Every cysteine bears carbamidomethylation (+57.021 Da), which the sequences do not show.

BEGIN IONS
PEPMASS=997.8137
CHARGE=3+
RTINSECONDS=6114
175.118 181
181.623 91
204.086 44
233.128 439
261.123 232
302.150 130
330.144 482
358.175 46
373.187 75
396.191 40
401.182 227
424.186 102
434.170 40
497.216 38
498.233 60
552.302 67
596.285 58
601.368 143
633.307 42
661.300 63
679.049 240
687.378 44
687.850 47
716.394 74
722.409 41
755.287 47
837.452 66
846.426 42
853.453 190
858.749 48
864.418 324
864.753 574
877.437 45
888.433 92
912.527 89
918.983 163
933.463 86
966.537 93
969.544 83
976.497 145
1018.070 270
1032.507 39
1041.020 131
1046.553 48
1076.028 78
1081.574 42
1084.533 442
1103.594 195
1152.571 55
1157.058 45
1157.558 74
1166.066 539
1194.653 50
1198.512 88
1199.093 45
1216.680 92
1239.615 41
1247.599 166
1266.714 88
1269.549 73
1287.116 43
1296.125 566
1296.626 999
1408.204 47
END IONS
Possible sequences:
1) (pyro)-QAFAPYYSEDYTENLLHLHDAEIIR: confident, 99%
Mods: cyclisation to pyroglutamate on the N-terminus
Elemental formula: C137H195N33O43
Calculated monoisotopic mass: 2990.4087 Da
Explained intensity: 69%
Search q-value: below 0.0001
From protein: Protein regulator of cytokinesis 1 isoform X1 (Prc1, A0A9J7FMG0)
Residues whose order the peaks leave open: Q1-F3, T12-E13, N14-L15, A21-I24
Peak annotations: 175.12 = y1 | 601.37 = y5 | 716.39 = y6 | 853.45 = y7 | 966.54 = y8 | 1103.59 = y9 | 552.30 = y9++ | 1216.68 = y10 | 722.41 = y12++ | 837.45 = y14++ | 918.98 = y15++ | 976.50 = y16++ | 1041.02 = y17++ | 1084.53 = y18++ | 1166.07 = y19++ | 1247.60 = y20++ | 1296.13 = y21++ | 330.14 = b3 | 401.18 = b4 | 498.23 = b5 | 661.30 = b6 | 1032.51 = y17-NH3++ | 1076.03 = y18-NH3++ | 1157.06 = y19-H2O++ | 1157.56 = y19-NH3++ | 1287.12 = y21-H2O++ | 302.15 = a3 | 373.19 = a4 | 633.31 = a6 | 233.13 = PY-CO internal | 261.12 = PY internal | 424.19 = PYY internal | 755.29 = PYYSED internal | 1296.63 = y21++ isotope
Likely interfering peptide: LMDHVGTEPSMKEDQVIQLMNTIFSK (3+), giving 497.22 = b4 | 596.29 = b5 | 1081.57 = y9 | 1194.65 = y10

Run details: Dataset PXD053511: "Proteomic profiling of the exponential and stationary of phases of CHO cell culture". Biological source: Cricetulus griseus. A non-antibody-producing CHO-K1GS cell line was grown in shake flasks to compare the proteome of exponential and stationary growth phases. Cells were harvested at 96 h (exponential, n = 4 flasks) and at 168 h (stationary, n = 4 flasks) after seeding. Recorded for this sample: strain: CHO-K1GS (non-antibody producing); material: cell pellet; medium: CD FortiCHO with 4 mM L-glutamine; treatment: cycloheximide before harvest; dose: 100 µg/ml for 5 min; time: 96 h (exponential phase). For digestion, trypsin was used. Mass spectrometer Orbitrap Eclipse, fragmentation HCD.